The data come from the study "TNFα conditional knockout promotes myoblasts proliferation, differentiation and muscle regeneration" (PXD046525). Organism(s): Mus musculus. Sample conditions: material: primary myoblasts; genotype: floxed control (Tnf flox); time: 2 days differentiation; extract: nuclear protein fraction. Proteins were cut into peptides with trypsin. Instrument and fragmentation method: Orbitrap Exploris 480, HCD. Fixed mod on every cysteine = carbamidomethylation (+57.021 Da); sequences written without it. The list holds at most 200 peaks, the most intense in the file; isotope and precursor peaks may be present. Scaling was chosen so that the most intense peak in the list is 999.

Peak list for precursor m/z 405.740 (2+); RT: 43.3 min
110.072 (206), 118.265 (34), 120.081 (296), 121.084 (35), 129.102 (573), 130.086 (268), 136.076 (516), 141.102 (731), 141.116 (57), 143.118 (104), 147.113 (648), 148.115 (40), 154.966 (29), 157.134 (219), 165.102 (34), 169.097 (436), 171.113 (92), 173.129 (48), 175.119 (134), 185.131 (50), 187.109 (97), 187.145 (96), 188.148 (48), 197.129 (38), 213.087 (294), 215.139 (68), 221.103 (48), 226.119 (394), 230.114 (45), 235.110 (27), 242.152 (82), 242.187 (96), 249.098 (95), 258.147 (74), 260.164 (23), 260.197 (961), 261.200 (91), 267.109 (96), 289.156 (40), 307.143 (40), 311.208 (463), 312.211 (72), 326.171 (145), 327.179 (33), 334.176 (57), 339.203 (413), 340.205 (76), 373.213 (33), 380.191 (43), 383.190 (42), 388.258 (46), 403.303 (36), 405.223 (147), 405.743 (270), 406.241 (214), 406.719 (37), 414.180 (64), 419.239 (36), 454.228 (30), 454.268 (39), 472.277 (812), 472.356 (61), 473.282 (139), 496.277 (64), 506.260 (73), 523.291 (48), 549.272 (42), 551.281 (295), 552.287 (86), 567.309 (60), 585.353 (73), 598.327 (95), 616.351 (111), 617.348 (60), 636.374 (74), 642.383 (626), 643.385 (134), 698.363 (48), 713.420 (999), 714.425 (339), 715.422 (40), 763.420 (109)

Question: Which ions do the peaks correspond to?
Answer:
129.10	y1-H2O
130.09	y1-NH3
141.10	a2
143.12	internal-GL-CO
147.11	y1
148.12	y1 iso1
169.10	b2
171.11	internal-GL
213.09	internal-PD
226.12	b3
242.15	internal-AGL
242.19	y2-H2O
260.20	y2
261.20	y2 iso1
311.21	a4
312.21	a4 iso1
326.17	internal-LPD
339.20	b4
340.21	b4 iso1
383.19	internal-GLPD
405.74	prec 2+
406.24	prec 2+ iso1
454.27	y4-H2O
472.28	y4
473.28	y4 iso1
523.29	a6
551.28	b6
552.29	b6 iso1
642.38	y6
643.39	y6 iso1
713.42	y7
714.43	y7 iso1
715.42	y7 iso2

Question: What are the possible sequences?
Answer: {"PAGLPDLK": "confident, 99%"}

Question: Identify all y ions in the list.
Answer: y1, y2, y4, y6 and y7.